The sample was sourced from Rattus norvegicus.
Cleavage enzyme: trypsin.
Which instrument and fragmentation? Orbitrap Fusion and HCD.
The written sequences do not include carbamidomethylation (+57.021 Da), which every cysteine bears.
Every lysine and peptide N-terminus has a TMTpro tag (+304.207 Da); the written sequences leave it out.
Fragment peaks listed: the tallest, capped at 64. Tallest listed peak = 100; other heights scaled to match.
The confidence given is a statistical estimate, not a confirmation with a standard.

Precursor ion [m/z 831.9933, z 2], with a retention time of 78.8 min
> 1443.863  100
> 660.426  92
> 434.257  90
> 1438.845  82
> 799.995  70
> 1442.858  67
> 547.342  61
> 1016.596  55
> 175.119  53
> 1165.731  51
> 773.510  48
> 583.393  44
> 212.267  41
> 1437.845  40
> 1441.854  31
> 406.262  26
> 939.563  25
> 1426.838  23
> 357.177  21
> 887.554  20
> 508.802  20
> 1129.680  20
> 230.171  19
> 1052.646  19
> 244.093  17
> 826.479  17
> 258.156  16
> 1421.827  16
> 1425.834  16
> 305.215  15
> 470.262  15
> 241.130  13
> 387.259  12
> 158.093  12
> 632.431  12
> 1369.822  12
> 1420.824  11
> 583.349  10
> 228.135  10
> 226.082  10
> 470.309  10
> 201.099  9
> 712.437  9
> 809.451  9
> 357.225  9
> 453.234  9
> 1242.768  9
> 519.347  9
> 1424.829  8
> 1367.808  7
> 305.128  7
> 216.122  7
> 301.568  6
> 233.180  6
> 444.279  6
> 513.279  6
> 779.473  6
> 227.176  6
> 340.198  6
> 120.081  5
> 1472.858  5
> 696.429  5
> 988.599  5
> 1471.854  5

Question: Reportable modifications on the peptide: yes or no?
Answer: Yes, oxidation on M10.

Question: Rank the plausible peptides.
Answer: ELIINEILVM(+15.99)R
Confidence: 99%
Alternatives: none

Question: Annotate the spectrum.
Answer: 660.426 b3, 434.257 b1, 799.995 precursor-CH4SO(2+), 547.342 b2, 1016.596 b6, 175.119 y1, 1165.731 y10-CH4SO, 773.510 b4, 583.393 y5-CH4SO, 406.262 a1, 939.563 y8-CH4SO, 357.177 internal-INE, 887.554 b5, 1129.680 b7, 1052.646 y9-CH4SO, 826.479 y7-CH4SO, 258.156 y2-CH4SO, 305.215 whole tag, 470.262 internal-IINE, 158.093 y1-NH3, 632.431 a3, 470.309 y4-CH4SO, 712.437 y6-CH4SO, 357.225 y3-CH4SO, 1242.768 b8, 519.347 a2, 305.128 y2-NH3, 1472.858 b10-NH3 isotope, 988.599 a6, 1471.854 b10-NH3

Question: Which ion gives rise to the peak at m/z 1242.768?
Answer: That peak, m/z 1242.768, is b8: the first 8 residues (ELIINEIL), charge 1+.

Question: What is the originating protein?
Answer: Serine/threonine-protein kinase PAK 1 (Pak1, P35465), residues 309 to 319 (other genes whose proteins hold it: 1).

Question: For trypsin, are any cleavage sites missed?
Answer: None present.

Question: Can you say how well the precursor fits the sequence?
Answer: Calculated m/z: 831.9928; error: +0.6 ppm.